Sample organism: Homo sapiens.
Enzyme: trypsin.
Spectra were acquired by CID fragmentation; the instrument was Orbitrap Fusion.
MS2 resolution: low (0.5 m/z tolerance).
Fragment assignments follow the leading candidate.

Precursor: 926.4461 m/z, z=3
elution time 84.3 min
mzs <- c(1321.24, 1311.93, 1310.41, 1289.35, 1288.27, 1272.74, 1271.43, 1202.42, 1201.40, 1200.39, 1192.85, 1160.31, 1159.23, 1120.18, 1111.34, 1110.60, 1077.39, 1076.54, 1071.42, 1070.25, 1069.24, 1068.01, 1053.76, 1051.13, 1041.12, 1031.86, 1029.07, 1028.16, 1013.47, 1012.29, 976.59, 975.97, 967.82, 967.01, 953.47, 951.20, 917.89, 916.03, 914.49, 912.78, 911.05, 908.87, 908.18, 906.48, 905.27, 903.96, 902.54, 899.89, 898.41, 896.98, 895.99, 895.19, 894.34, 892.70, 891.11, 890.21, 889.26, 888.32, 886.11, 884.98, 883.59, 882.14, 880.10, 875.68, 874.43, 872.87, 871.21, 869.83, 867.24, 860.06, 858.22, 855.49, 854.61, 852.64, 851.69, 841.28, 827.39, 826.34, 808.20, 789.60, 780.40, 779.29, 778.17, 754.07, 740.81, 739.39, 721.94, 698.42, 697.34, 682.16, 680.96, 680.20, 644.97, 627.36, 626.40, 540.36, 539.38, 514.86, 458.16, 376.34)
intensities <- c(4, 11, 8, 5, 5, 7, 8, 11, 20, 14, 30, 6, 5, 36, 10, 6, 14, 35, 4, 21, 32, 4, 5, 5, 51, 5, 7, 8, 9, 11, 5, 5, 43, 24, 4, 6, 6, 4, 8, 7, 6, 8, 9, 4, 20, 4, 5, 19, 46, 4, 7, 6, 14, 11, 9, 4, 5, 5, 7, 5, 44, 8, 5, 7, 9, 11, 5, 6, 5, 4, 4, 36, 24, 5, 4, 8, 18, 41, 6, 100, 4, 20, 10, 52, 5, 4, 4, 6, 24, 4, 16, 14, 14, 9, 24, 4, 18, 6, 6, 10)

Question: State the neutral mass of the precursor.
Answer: The value is 2776.316 Da, the product of (m/z − 1.00728) and 3.

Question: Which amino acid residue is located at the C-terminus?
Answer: Lysine (K)

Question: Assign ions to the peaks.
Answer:
y1	376.34
y2	539.38
y3	626.40
y4	697.34
y5	826.34
y7	1012.29
y8	1069.24
y9	1200.39
b10++	644.97
b12++	754.07
b13++	789.60
b15++	883.59
b18++	1041.12
b19++	1076.54
b20++	1120.18
b21++	1201.40
b15-H2O++	874.43
b11++ or y4-NH3	680.20
y2 iso1	540.36
y3 iso1	627.36
y4 iso1	698.42
y5 iso1	827.39
y7 iso1	1013.47
y8 iso1	1070.25

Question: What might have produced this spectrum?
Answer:
* [+229.1629]-ASSHSTDLMEAM[+15.9949]AMGSVEASYK[+229.1629]	0.98

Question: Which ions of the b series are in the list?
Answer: b10, b12, b13, b15, b18, b19, b20 and b21.

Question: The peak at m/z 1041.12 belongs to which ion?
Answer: m/z 1041.12 is due to b18++, that is, the first 18 residues (ASSHSTDLMEAMAMGSVE), charge 2+.

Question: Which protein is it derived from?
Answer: Isoform M1 of Pyruvate kinase PKM (PKM, P14618-2), residues 401 to 422.

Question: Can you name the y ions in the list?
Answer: y1, y2, y3, y4, y5, y7, y8 and y9.